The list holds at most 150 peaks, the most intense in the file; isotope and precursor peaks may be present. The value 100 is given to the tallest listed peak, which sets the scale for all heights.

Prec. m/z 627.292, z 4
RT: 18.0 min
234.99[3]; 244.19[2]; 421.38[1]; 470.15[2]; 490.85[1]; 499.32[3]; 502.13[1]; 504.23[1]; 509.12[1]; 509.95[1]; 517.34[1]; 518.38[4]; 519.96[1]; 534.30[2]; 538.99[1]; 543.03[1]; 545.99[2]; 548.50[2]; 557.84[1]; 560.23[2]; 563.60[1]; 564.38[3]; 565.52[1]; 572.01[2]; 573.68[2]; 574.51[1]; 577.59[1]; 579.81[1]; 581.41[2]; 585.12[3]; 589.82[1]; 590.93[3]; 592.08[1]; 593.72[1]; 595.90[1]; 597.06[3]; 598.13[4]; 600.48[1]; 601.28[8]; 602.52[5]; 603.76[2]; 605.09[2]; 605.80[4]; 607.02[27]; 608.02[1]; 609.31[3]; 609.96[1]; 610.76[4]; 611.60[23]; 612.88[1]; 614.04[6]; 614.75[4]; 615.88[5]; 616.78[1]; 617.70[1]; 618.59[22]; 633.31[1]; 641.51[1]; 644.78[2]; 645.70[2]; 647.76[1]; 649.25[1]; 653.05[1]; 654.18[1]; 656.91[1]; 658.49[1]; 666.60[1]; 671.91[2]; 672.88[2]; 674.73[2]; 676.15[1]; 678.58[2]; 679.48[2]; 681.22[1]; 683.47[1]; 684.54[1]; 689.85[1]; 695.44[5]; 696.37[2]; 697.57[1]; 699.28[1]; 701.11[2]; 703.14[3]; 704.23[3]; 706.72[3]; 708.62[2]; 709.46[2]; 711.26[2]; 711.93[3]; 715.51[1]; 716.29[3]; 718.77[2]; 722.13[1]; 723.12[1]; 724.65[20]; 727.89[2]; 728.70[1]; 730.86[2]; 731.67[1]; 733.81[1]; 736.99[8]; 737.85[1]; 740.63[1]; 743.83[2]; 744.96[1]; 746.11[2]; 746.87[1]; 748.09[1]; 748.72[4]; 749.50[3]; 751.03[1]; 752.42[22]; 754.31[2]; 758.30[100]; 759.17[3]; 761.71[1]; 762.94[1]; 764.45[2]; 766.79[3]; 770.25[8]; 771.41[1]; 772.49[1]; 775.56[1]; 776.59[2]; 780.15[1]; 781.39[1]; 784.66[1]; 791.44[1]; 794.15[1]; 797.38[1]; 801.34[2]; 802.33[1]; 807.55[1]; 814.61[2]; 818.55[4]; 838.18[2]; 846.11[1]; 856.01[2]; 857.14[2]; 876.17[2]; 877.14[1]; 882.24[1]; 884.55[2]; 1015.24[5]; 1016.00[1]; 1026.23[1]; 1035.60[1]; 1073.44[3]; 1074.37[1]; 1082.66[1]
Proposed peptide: SM(ox)TSGRGTYQM(ox)QFNHYEIVPK
Chance of being right: 90%
Not ruled out: none close
Formula: C108H164N30O35S2
Calculated mass: 2505.1417 Da
Bonds covered: 4 of 20
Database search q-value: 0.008
Measured neutral mass: 2505.139 Da
Assignments:
234.99	b(2)
244.19	y(2)
618.59	y(15)-H2O+++ or y(15)-NH3+++
724.65	y(18)+++
752.42	y(19)-H2O+++ or y(19)-NH3+++
754.31	b(13)++
758.30	y(19)+++

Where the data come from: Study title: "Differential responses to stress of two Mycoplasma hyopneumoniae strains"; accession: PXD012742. The study's record names Mesomycoplasma hyopneumoniae J and Mesomycoplasma hyopneumoniae 7448. Peptides were produced with trypsin as the protease. Note that the data were acquired on LTQ Orbitrap Elite with CID fragmentation. MS2 resolution: low (0.5 m/z tolerance).